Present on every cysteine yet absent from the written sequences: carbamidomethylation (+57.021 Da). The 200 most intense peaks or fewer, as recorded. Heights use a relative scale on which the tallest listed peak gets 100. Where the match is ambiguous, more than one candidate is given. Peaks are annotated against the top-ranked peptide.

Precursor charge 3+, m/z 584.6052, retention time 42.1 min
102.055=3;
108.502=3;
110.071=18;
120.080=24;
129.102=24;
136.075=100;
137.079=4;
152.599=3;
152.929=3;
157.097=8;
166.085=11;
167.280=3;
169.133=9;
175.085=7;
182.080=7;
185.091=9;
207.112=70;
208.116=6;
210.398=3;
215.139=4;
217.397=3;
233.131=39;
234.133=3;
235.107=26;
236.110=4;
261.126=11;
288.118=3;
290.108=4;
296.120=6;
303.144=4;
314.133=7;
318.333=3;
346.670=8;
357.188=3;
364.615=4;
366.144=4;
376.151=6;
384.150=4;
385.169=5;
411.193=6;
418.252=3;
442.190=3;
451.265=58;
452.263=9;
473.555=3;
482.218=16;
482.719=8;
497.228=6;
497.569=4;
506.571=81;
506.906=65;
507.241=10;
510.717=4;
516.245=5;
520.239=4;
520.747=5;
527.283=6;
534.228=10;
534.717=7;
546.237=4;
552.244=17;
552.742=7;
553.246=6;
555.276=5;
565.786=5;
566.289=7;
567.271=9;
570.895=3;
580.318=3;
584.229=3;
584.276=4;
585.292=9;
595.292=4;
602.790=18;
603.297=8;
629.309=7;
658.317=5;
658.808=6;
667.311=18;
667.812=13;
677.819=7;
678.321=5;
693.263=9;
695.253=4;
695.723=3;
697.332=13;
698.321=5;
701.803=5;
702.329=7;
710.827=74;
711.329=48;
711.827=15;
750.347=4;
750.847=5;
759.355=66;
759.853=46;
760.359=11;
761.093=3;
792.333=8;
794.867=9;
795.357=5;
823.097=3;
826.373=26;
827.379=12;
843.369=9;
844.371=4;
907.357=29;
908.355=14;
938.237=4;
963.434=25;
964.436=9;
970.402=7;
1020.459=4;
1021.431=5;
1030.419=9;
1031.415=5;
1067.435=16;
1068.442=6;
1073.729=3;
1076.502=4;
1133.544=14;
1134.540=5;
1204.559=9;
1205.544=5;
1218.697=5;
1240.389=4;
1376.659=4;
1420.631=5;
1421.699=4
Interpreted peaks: 182.080 [y1 +Y] | 451.265 [y3 +IR] | 566.289 [y4 +D] | 697.332 [y5 +M] | 826.373 [y6 +E] | 963.434 [y7 +H] | 482.218 [y7²⁺] | 1076.502 [y8 +L] | 1133.544 [y9 +G] | 567.271 [y9²⁺] | 1204.559 [y10 +A] | 602.790 [y10²⁺] | 667.311 [y11²⁺ +E] | 1420.631 [y12 +S] | 710.827 [y12²⁺] | 759.355 [y13²⁺ +P] | 506.571 [y13³⁺] | 794.867 [y14²⁺ +A] | 235.107 [b2 +YA] | 750.347 [y13-H2O²⁺] | 750.847 [y13-NH3²⁺] | 207.112 [a2] | 157.097 [internal-PS-CO] | 185.091 [internal-PS] | 288.118 [internal-SEA] | 296.120 [internal-PSE-H2O] | 314.133 [internal-PSE] | 385.169 [internal-APSE] | 442.190 [internal-PSEAG] | 555.276 [internal-PSEAGL] | 102.055 [imm E] | 110.071 [imm H] | 136.075 [imm Y] | 137.079 [imm Y iso1] | 208.116 [a2 iso1] | 236.110 [b2 iso1] | 482.719 [y7²⁺ iso1] | 506.906 [y13³⁺ iso1] | 507.241 [y13³⁺ iso2] | 603.297 [y10²⁺ iso1] | 667.812 [y11²⁺ iso1] | 711.329 [y12²⁺ iso1] | 711.827 [y12²⁺ iso2] | 759.853 [y13²⁺ iso1] | 760.359 [y13²⁺ iso2] | 827.379 [y6 iso1] | 964.436 [y7 iso1] | 1134.540 [y9 iso1]
Interpretation: YAPSEAGLHEMDIRY
P(correct): 99%
PTMs: none | Formula: C77H114N20O25S | Monoisotopic mass: 1750.7985 Da | Explained intensity: 65% | Neutral mass: 1750.794 Da | Order taken from the database: I13-R14

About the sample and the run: The sample under study is from Homo sapiens. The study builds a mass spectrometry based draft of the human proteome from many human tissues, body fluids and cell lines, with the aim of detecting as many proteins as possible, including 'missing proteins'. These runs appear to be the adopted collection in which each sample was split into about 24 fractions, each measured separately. Fragmentation type: HCD.